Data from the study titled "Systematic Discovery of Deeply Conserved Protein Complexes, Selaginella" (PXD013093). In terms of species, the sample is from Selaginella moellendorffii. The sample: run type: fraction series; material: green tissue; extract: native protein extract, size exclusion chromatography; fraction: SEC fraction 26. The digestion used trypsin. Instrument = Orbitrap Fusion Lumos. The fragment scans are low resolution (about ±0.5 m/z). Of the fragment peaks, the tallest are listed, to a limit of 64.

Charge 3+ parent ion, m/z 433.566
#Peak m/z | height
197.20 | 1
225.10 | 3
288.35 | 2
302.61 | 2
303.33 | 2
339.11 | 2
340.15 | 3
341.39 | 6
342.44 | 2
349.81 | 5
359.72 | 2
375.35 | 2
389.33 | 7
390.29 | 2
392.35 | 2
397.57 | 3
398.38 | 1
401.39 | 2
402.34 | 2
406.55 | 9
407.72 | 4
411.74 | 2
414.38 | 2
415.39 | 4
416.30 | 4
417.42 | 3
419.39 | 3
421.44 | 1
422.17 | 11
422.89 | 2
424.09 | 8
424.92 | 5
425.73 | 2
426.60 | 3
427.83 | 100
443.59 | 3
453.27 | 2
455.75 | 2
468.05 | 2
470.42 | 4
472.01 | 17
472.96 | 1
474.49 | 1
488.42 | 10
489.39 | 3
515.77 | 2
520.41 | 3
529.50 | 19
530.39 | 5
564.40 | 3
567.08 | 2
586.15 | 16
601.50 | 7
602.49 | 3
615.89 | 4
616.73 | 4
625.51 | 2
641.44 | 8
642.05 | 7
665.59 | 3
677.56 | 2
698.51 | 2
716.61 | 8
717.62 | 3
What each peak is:
m/z 389.33: y3
m/z 488.42: y4
m/z 601.50: b6
m/z 406.55: b8^2
m/z 470.42: y4-H2O
m/z 427.83: parent-H2O^3
m/z 390.29: y3 M+1
m/z 489.39: y4 M+1
m/z 602.49: b6 M+1
ID: (ac)-SEDVGAIPVEIK
Conf.: 90%
Bonds covered: 3 of 11 | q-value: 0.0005 | Measured neutral mass: 1297.676 Da